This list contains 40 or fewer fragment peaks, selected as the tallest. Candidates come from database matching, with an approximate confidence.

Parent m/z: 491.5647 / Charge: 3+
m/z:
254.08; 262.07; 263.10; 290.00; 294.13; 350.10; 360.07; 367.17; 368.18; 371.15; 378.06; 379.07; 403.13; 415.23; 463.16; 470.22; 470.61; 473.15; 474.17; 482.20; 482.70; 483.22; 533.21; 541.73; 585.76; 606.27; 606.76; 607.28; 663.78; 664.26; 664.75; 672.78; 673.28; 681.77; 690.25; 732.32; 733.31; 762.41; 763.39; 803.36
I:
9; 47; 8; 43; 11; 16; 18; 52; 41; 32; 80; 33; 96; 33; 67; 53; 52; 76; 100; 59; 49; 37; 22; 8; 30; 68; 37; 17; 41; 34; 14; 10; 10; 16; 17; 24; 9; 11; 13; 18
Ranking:
- M[Oxidation]VREAEAHAAEDK 98%
PTMs: oxidation on M1 | Elemental formula: C59H97N19O23S | Share of listed intensity explained: 33% | Bonds covered: 7 of 12 | Neutral mass: 1471.672 Da
Matched peaks: 403.13: b3, 606.27: b11++, 470.61: b8++, 367.17: b6++, 262.07: y2, 664.26: b12++, 371.15: y7++, 732.32: b6, 533.21: y5, 803.36: b7, 733.31: b6 isotope, 541.73: b10++

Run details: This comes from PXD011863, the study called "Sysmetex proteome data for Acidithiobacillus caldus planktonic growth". Species: Acidithiobacillus caldus. Sample conditions: material: planktonic cells. Digestion of the proteins employed trypsin. The instrument used was LTQ Orbitrap Elite. Fragment m/z values are accurate only to about 0.5.